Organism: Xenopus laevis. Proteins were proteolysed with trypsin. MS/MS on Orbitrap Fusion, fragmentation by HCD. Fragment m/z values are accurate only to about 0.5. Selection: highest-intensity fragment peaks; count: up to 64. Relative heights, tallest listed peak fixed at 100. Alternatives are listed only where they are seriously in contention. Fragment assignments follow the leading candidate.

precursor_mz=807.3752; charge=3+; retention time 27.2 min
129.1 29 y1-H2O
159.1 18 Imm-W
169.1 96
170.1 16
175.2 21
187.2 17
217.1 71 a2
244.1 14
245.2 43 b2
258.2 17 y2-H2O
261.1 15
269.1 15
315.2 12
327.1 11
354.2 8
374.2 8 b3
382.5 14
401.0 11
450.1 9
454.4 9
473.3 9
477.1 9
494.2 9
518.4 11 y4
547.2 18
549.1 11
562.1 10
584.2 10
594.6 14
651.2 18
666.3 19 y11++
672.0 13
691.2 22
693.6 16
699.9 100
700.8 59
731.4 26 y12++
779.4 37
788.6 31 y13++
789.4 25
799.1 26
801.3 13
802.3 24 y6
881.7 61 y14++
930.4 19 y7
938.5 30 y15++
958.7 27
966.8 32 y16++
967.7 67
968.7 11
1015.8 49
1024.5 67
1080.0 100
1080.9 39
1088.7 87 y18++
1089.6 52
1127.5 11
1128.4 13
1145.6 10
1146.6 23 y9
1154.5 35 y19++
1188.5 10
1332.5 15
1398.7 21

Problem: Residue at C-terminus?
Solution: That is lysine (K).

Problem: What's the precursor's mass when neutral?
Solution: Evaluating 3 × (m/z − 1.00728) gives 2419.104 Da.

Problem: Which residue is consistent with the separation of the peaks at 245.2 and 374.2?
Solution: The residue mass of glutamate (E) is 129.0, which matches the gap of 129.0.

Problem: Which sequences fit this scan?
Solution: LMENGNWDEANSEKQRLEEK
Estimated probability: 99%

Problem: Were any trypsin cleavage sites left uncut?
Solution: Yes; the enzyme missed 2, after K14 and R16.

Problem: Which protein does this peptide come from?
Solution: Oxysterol-binding protein (osbp.S, A0A8J0T6A2), residues 767 to 786; the same sequence is also encoded elsewhere (other genes: 3).

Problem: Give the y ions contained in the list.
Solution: y4, y6, y7, y9, y11, y12, y13, y14, y15, y16, y18 and y19.